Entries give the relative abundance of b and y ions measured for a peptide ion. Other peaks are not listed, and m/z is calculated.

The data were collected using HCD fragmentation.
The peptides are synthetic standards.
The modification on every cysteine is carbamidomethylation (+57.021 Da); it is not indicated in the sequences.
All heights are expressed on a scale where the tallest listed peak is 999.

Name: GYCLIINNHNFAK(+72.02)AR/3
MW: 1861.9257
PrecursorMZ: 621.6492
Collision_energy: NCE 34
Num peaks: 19
175.119 404 y1
221.092 273 b2
246.156 130 y2
381.123 43 b3
446.272 156 y3
458.243 445 y7++
515.265 229 y8++
517.309 279 y4
572.286 586 y9++
628.828 801 y10++
664.378 429 y5
685.370 809 y11++
741.912 356 y12++
778.421 999 y6
915.480 502 y7
1029.522 340 y8
1143.565 712 y9
1256.649 385 y10
1369.734 82 y11

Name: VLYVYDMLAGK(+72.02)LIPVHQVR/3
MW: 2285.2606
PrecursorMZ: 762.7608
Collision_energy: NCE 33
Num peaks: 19
175.119 200 y1
213.160 353 b2
368.217 82 y6++
376.223 224 b3
402.246 64 y3
539.305 102 y4
609.870 43 y10++
638.373 30 y5
663.344 29 b11++
735.426 999 y6
824.955 38 b14++
824.964 38 y14++
848.510 226 y7
906.495 57 y15++
961.594 310 y8
1161.710 70 y9
1218.732 298 y10
1289.769 236 y11
1402.853 56 y12

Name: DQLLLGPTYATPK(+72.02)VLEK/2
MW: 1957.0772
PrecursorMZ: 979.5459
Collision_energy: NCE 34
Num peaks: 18
147.113 80 y1
244.093 999 b2
276.155 19 y2
357.177 933 b3
389.239 66 y3
470.261 220 b4
488.308 80 y4
583.345 44 b5
640.366 45 b6
785.477 533 y6
886.524 125 y7
957.562 97 y8
1120.625 82 y9
1221.672 27 y10
1318.725 211 y11
1375.747 333 y12
1488.831 98 y13
1601.915 23 y14

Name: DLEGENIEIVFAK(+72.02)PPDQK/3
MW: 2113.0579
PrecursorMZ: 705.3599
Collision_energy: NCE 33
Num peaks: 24
138.089 7 y2++
147.113 26 y1
229.118 101 b2
244.129 9 y4++
275.171 45 y2
292.656 31 y5++
358.161 22 b3
390.198 18 y3
392.714 34 y6++
415.182 10 b4
487.251 94 y4
544.225 23 b5
584.304 999 y5
658.268 41 b6
771.352 75 b7
784.420 135 y6
855.457 95 y7
900.395 87 b8
1002.525 143 y8
1013.479 50 b9
1101.594 45 y9
1112.547 25 b10
1214.678 22 y10
1343.721 15 y11

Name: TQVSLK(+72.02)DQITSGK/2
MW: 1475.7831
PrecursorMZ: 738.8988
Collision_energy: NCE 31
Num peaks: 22
147.113 77 y1
204.134 75 y2
230.114 999 b2
291.166 99 y3
317.182 3 y6++
329.182 184 b3
392.214 173 y4
416.214 40 b4
505.298 66 y5
529.298 23 b5
531.295 3 y9++
543.295 18 b9++
624.346 8 y11++
633.357 80 y6
688.375 3 y12++
729.414 45 b6
748.384 203 y7
948.500 255 y8
1061.584 108 y9
1085.584 10 b9
1148.616 427 y10
1247.684 186 y11

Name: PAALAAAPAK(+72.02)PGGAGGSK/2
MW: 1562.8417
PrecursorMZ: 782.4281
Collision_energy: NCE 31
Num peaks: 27
147.113 71 y1
169.097 309 b2
234.145 13 y2
240.134 887 b3
291.166 16 y3
348.188 58 y4
353.218 385 b4
415.722 6 y9++
419.225 36 y5
424.255 352 b5
476.246 32 y6
495.293 441 b6
499.767 46 y11++
516.298 10 b11++
533.268 56 y7
566.330 231 b7
630.321 999 y8
663.382 22 b8
734.420 11 b9
830.437 111 y9
901.474 60 y10
934.536 3 b10
998.527 958 y11
1069.564 269 y12
1140.601 210 y13
1211.638 184 y14
1324.722 52 y15

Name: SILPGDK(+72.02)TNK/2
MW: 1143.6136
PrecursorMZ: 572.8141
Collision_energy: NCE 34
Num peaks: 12
147.113 158 y1
201.123 604 b2
261.156 21 y2
314.207 85 b3
362.203 24 y3
416.214 664 y7++
472.756 77 y8++
562.320 76 y4
677.346 44 y5
734.368 214 y6
831.421 999 y7
944.505 149 y8

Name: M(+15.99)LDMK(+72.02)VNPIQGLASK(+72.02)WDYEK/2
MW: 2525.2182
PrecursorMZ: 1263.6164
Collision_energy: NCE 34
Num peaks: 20
147.113 172 y1
261.127 697 b2
276.155 144 y2
376.154 999 b3
439.219 405 y3
507.194 495 b4
554.246 395 y4
707.310 437 b5
740.325 455 y5
806.379 230 b6
940.441 274 y6
1027.473 485 y7
1098.510 484 y8
1211.594 115 y9
1268.616 707 y10
1396.674 109 y11
1509.758 97 y12
1606.811 727 y13
1720.854 332 y14
1819.922 105 y15

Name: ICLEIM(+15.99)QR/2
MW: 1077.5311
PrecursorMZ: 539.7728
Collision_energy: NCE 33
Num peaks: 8
175.119 199 y1
274.122 13 b2
303.178 73 y2
450.213 186 y3
563.297 336 y4
692.340 698 y5
776.368 7 b6
805.424 999 y6

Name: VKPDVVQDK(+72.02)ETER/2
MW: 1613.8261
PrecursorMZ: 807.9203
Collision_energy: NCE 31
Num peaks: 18
175.119 604 y1
228.171 263 b2
405.209 28 y3
440.250 69 b4
534.252 76 y4
539.319 66 b5
638.387 18 b6
694.339 999 y11++
734.368 123 y5
758.386 163 y12++
766.446 11 b7
849.395 153 y6
977.453 304 y7
1076.522 482 y8
1175.590 208 y9
1290.617 107 y10
1387.670 518 y11
1515.765 20 y12

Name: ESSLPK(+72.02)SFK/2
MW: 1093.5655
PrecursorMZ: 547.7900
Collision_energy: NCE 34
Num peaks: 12
147.113 221 y1
217.082 33 b2
294.181 20 y2
304.114 19 b3
339.695 225 y5++
381.213 162 y3
396.237 21 y6++
581.329 73 y4
678.382 999 y5
791.466 49 y6
878.498 103 y7
965.530 61 y8

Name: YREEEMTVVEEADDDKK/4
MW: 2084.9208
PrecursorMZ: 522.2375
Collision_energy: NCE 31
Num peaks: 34
138.108 73 y2++
147.113 999 y1
195.621 109 y3++
253.134 56 y4++
274.128 6 y7+++
275.208 334 y2
289.632 109 b4++
310.648 85 y5++
320.172 109 b2
346.167 100 y6++
354.153 92 b5++
383.187 142 y10+++
390.235 152 y3
410.688 74 y7++
449.214 72 b3
475.209 185 y8++
519.732 49 b8++
524.743 684 y9++
569.266 57 b9++
574.278 306 y10++
578.257 319 b4
620.289 242 y5
624.801 167 y11++
690.322 25 y12++
691.326 316 y6
707.299 869 b5
754.843 137 y13++
820.368 465 y7
838.340 356 b6
939.388 181 b7
949.411 418 y8
1038.456 33 b8
1048.479 286 y9
1137.525 32 b9